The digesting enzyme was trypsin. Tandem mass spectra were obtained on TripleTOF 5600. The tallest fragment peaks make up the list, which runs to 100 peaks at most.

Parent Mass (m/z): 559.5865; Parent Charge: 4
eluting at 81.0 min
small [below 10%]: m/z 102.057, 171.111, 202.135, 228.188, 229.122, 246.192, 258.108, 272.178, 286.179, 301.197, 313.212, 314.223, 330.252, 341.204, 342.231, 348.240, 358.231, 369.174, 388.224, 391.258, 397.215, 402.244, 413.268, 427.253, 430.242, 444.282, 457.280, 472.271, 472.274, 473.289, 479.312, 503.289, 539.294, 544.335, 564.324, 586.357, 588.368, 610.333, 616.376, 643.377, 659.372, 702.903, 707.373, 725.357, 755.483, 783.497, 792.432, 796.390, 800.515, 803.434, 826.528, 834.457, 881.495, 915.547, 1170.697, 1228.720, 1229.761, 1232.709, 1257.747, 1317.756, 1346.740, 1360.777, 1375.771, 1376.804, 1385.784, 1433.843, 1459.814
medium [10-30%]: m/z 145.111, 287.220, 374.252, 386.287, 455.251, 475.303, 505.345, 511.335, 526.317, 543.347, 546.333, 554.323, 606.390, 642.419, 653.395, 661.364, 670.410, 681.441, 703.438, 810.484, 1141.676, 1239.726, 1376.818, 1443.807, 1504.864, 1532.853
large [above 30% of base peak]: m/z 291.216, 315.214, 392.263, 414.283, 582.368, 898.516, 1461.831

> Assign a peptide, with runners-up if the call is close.
(itraq4)-GRNVVLDK(itraq4)SFGAPTITK(itraq4) (prob. 99%)

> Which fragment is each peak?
[(202.14, "b1"), (286.18, "b4^2+"), (291.22, "y1"), (341.20, "b2-NH3"), (358.23, "b2"), (374.25, "y2-H2O"), (392.26, "y2"), (427.25, "int(VVLD)"), (444.28, "a3"), (455.25, "b3-NH3"), (472.27, "b3"), (505.35, "y3"), (554.32, "b4-NH3"), (564.32, "int(K(itraq4)SFG)"), (606.39, "y4"), (642.42, "a5"), (653.40, "b5-NH3"), (670.41, "b5"), (702.90, "b10^2+"), (703.44, "y5"), (783.50, "b6"), (881.50, "b7-NH3"), (898.52, "b7"), (1170.70, "b8"), (1239.73, "b9-H2O"), (1257.75, "b9"), (1433.84, "a11"), (1443.81, "b11-H2O"), (1461.83, "b11"), (1532.85, "b12")]